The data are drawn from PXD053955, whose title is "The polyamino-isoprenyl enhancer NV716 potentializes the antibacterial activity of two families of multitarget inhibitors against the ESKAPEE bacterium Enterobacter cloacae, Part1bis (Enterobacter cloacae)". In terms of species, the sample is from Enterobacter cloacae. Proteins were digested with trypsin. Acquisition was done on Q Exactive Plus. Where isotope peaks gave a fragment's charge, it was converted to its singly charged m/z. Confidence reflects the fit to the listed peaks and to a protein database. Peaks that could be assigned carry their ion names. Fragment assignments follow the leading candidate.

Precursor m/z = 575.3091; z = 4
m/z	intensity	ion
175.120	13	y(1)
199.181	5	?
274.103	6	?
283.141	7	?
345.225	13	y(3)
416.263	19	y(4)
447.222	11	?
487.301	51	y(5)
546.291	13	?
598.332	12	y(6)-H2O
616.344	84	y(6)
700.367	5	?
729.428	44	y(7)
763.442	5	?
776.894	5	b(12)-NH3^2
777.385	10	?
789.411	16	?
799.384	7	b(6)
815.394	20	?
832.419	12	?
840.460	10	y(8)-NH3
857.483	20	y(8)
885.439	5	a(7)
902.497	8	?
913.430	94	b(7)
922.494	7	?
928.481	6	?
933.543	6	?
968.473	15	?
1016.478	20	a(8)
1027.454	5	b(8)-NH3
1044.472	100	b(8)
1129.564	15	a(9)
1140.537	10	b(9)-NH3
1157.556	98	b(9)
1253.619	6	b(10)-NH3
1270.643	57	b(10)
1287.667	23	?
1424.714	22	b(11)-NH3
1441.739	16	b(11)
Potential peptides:
- HRYEVNNMLLK(carb)QIEAAGLR	90%
Modifications: carbamylation on K11
Molecular formula: C99H164N32O29S
Calculated monoisotopic mass: 2297.2063 Da
Error: +0.4 ppm
Matched intensity: 81%
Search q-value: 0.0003
Protein match: CTP synthase (pyrG, A0AB37VL53)
Order not shown by the fragments: H1-N6, G17-L18